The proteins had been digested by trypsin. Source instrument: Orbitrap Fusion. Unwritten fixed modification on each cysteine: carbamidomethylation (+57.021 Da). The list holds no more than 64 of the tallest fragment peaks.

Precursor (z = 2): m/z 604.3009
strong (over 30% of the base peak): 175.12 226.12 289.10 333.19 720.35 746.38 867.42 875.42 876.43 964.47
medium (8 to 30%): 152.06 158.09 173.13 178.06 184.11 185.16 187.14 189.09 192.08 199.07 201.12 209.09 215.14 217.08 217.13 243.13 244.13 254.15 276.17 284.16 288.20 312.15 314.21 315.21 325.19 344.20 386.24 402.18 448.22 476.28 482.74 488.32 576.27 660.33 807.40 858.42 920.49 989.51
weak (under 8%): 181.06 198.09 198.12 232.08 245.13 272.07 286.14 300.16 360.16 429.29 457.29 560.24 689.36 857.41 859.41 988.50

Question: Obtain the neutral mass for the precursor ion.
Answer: 1206.587 Da, obtained as 2 × (m/z − 1.00728).

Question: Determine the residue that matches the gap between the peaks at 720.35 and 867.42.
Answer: The spacing comes out at 147.07. That corresponds to phenylalanine (F), residue mass 147.07.

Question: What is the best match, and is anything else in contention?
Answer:
1. DKPFDETSLR [firm, 99%]

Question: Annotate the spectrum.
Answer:
ion	m/z
y1-NH3	158.09
y1	175.12
b2-H2O	226.12
b2	244.13
y2	288.20
int PFD	360.16
y4	476.28
y8 2+	482.74
y6	720.35
y7	867.42
y8	964.47
Likely co-fragmented peptide: DTIEGLQDGTR [z=2] - b2 217.08, y2 276.17, y3 333.19, y4 448.22, y5 576.27, y6 689.36, y7 746.38, y8 875.42, y9 988.50